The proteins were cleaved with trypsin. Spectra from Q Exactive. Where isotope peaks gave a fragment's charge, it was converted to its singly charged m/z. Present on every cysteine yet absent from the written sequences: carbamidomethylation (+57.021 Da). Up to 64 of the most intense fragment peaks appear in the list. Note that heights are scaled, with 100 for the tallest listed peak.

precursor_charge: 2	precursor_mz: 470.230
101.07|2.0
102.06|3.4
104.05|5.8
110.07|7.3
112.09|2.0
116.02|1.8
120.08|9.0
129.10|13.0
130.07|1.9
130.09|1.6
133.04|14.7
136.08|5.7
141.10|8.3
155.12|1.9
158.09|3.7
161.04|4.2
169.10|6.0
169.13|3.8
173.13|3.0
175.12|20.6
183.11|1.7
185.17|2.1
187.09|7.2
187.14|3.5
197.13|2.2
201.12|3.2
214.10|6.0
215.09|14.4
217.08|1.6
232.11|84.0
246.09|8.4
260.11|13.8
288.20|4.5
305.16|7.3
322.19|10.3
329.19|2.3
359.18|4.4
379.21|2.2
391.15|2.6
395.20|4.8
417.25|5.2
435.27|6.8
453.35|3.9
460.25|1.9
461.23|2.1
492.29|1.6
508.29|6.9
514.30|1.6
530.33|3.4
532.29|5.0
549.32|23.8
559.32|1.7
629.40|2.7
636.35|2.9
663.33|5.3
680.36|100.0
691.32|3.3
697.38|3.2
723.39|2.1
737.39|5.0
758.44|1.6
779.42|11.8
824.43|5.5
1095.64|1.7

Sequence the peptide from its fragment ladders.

Given a precursor m/z of 470.230 and a charge of 2+, the neutral mass equals 938.445 Da.

The y ladder begins at 19.018 (water plus a proton) and is read from the C-terminus:
y1 175.12: +156.10 = R
y2 322.19: +147.07 = F
y3 435.27: +113.08 = L/I
y4 549.32: +114.05 = N
y5 680.36: +131.04 = M
y6 779.42: +99.06 = V
From the final y ion to the whole peptide (MH+): 160.03 = C(+57.02)

b ladder, read from the N-terminal end, beginning with a proton (1.007):
b2 260.11: +259.10 = a gap that could be C(+57.02) + V, or M + Q
b3 391.15: +131.04 = M

The matching peptide is CVMNIFR; 938.447 Da is its calculated mass. The masses do not tell L from I, so that choice is not read from the ladders.

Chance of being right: 99%
Annotated peaks: 175.12 -> y(1), 322.19 -> y(2), 435.27 -> y(3), 549.32 -> y(4), 680.36 -> y(5), 779.42 -> y(6), 260.11 -> b(2), 391.15 -> b(3), 158.09 -> y(1)-17, 305.16 -> y(2)-17, 532.29 -> y(4)-17, 663.33 -> y(5)-17, 133.04 -> a(1), 232.11 -> a(2), 461.23 -> precursor-18^2, 246.09 -> int(MN), 359.18 -> int(MNI), 104.05 -> Imm-M, 112.09 -> Imm-R-17, 120.08 -> Imm-F